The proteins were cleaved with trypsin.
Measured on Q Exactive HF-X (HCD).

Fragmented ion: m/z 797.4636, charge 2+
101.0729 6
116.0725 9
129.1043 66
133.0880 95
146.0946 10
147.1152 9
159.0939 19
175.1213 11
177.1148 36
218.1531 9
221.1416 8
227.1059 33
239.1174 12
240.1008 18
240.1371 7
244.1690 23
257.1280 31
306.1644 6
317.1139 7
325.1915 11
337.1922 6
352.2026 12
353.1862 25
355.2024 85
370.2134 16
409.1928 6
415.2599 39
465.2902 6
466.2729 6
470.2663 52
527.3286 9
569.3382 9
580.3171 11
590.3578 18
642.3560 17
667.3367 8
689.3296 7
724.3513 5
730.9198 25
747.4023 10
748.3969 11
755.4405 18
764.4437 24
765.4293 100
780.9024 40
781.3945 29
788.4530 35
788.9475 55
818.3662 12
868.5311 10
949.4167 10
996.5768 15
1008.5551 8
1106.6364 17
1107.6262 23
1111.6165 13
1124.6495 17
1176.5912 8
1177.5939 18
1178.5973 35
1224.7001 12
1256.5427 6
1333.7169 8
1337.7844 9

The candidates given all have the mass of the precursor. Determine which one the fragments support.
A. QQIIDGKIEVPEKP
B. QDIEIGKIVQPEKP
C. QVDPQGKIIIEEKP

Candidate A: QQIIDGKIEVPEKP.

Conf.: strong, 90%
Peak labels: 116.0725 is y1 +P | 244.1690 is y2 +K | 470.2663 is y4 +PE | 569.3382 is y5 +V | 996.5768 is y9 | 1111.6165 is y10 +D | 1224.7001 is y11 +I | 1337.7844 is y12 +I | 257.1280 is b2 +QQ | 370.2134 is b3 +I | 1124.6495 is b10 | 355.2024 is y3-H2O | 239.1174 is b2-H2O | 240.1008 is b2-NH3 | 352.2026 is b3-H2O | 353.1862 is b3-NH3 | 465.2902 is b4-H2O | 466.2729 is b4-NH3 | 580.3171 is b5-H2O | 765.4293 is b7-H2O | 1008.5551 is b9-NH3 | 1106.6364 is b10-H2O | 1107.6262 is b10-NH3 | 1333.7169 is b12-NH3 | 730.9198 is b13-H2O 2+ | 101.0729 is a1 | 788.4530 is parent-H2O 2+ | 788.9475 is parent-NH3 2+ | 227.1059 is int(PE)